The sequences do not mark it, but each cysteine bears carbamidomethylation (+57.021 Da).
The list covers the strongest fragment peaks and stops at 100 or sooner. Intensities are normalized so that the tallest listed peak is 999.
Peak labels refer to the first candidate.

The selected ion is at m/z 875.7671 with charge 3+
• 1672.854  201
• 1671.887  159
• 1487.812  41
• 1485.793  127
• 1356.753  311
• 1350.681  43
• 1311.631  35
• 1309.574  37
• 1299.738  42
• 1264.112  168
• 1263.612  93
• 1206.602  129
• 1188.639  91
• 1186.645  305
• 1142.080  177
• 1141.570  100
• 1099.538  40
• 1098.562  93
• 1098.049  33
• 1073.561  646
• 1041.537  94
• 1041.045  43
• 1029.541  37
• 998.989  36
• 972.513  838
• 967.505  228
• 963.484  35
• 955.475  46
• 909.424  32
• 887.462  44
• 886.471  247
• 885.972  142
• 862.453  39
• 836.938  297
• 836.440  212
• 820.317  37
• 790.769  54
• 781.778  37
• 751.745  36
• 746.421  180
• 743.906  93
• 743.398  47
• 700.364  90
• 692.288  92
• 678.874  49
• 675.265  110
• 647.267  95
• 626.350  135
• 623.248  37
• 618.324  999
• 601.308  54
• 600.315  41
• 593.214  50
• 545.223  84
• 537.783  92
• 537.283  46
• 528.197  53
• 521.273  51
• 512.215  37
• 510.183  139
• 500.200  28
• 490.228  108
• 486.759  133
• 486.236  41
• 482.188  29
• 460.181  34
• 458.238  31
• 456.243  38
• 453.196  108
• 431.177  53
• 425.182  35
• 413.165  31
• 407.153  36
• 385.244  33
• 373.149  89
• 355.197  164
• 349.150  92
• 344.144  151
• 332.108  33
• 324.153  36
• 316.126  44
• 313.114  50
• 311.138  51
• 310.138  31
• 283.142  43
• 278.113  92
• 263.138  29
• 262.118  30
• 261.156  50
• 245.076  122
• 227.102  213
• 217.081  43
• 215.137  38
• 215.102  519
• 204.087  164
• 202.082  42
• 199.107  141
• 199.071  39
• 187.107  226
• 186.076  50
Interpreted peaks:
261.16  y2
521.27  y4
618.32  y5
746.42  y6
972.51  y8
486.76  y8^2+
1073.56  y9
537.28  y9^2+
1186.65  y10
1299.74  y11
1356.75  y12
678.87  y12^2+
1485.79  y13
743.40  y13^2+
1671.89  y14
836.44  y14^2+
885.97  y15^2+
967.51  y16^2+
1041.05  y17^2+
1098.05  y18^2+
1141.57  y19^2+
1263.61  y21^2+
215.10  b2
344.14  b3
431.18  b4
545.22  b5
692.29  b6
955.48  y8-NH3
413.17  b4-H2O
528.20  b5-NH3
675.27  b6-NH3
187.11  a2
199.07  internal ES-H2O
199.11  internal TP
202.08  internal SN
215.14  internal IT
217.08  internal ES
227.10  internal PE
245.08  internal DE
262.12  internal NF
263.14  internal YV
278.11  internal YN
283.14  internal FY-CO
311.14  internal FY
332.11  internal DES
349.15  internal SNF
355.20  internal PEK
373.15  internal WEG
385.24  internal GLIT
425.18  internal NFY
456.24  internal TPEK
486.24  internal WEGL
512.22  internal SNFY
836.94  y14^2+ 13C
886.47  y15^2+ 13C
1142.08  y19^2+ 13C
1264.11  y21^2+ 13C
Call: VDESNFYVWEGLITPEKPPYNK
Confidence: very high
Alternatives: none found
Modifications: none | Calculated mass: 2624.2799 Da | Bond coverage: 18 of 21 | Observed mass: 2624.279 Da | Residues whose order the peaks leave open: P15-E16, P19-Y20, N21-K22

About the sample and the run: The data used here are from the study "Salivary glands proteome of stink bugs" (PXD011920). Conditions of this sample: material: salivary glands (mature females); extract: soluble protein, trypsin digest. For digestion, trypsin was used. The experiment used Q Exactive Plus as its mass spectrometer.